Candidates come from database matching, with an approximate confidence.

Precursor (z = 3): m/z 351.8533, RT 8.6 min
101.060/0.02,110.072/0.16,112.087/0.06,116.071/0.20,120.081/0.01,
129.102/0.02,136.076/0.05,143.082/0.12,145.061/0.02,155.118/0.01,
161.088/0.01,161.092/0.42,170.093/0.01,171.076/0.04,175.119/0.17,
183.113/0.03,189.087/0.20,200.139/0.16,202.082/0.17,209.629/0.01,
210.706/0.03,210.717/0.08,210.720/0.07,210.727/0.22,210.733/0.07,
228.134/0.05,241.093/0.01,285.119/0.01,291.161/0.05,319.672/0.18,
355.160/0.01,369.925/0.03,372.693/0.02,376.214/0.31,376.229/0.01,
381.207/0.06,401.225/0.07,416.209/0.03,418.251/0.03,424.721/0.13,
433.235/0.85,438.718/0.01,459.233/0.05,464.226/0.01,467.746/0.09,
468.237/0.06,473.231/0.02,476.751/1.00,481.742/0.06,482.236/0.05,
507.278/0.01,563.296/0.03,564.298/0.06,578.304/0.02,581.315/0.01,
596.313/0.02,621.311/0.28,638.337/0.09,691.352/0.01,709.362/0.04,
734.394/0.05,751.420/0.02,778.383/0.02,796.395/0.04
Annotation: [(175.119, "y1 +R"), (418.251, "y3 +SR"), (209.629, "y3^2"), (581.315, "y4 +Y"), (291.161, "y4^2"), (638.337, "y5 +G"), (319.672, "y5^2"), (751.420, "y6 +L"), (376.214, "y6^2"), (433.235, "y7^2 +N"), (476.751, "y8^2 +S"), (189.087, "b2 +TS"), (416.209, "b4 +NL"), (473.231, "b5 +G"), (401.225, "y3-NH3"), (621.311, "y5-NH3"), (734.394, "y6-NH3"), (424.721, "y7-NH3^2"), (467.746, "y8-H2O^2"), (468.237, "y8-NH3^2"), (171.076, "b2-H2O"), (285.119, "b3-H2O"), (161.092, "a2"), (200.139, "internal-NL-CO"), (202.082, "internal-SN"), (228.134, "internal-NL"), (464.226, "internal-GYSR"), (112.087, "immonium R-NH3"), (136.076, "immonium Y")]
ID: TSNLGYSRR [near certain, 99%]
Chemical formula: C43H72N16O15
Precursor mass error: +1.7 ppm
Bond coverage: 7 of 8
Species: Homo sapiens
Neutral mass: 1052.538 Da
Order not fixed by the main ion series: S7-R8

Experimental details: Species sampled: Homo sapiens. Recorded for this sample: strain: U2OS; material: cells; extract: SUMO-modified peptides enriched; method: Q Exactive HF, fractionated; fraction: fraction 5. Protease used: trypsin. These are HCD spectra.